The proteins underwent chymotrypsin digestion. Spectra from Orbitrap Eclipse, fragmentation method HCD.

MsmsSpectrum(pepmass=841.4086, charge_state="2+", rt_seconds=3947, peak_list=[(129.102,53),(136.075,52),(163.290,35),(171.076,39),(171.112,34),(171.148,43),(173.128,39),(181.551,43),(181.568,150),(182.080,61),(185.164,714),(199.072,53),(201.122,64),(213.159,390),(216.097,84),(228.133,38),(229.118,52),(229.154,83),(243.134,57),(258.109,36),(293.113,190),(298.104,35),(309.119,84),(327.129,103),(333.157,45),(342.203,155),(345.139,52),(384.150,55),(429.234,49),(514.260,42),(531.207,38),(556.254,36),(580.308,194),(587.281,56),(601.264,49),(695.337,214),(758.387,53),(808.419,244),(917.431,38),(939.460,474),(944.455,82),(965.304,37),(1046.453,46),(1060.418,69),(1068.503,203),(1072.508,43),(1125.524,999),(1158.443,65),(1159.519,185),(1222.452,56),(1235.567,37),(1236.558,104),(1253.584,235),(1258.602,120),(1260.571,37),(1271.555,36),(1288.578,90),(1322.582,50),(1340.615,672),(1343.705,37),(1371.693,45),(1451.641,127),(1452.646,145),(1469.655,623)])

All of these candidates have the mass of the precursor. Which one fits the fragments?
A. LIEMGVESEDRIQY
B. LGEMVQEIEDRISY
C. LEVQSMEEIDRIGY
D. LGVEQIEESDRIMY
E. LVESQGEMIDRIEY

(E)

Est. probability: 99%
Peak annotations: 136.075 -> immonium Y; 182.080 -> y1; 185.164 -> a2; 201.122 -> internal VE-CO; 213.159 -> b2; 216.097 -> internal SQ; 229.118 -> internal VE; 243.134 -> internal IE; 293.113 -> y2-H2O; 327.129 -> internal ESQ-H2O; 342.203 -> b3; 345.139 -> internal ESQ; 429.234 -> b4; 514.260 -> internal DRIE; 580.308 -> y4; 695.337 -> y5; 808.419 -> y6; 939.460 -> y7; 1068.503 -> y8; 1125.524 -> y9; 1235.567 -> y10-H2O; 1236.558 -> y10-NH3; 1253.584 -> y10; 1258.602 -> b11; 1340.615 -> y11; 1343.705 -> a12; 1371.693 -> b12; 1451.641 -> y12-H2O; 1452.646 -> y12-H2O isotope; 1469.655 -> y12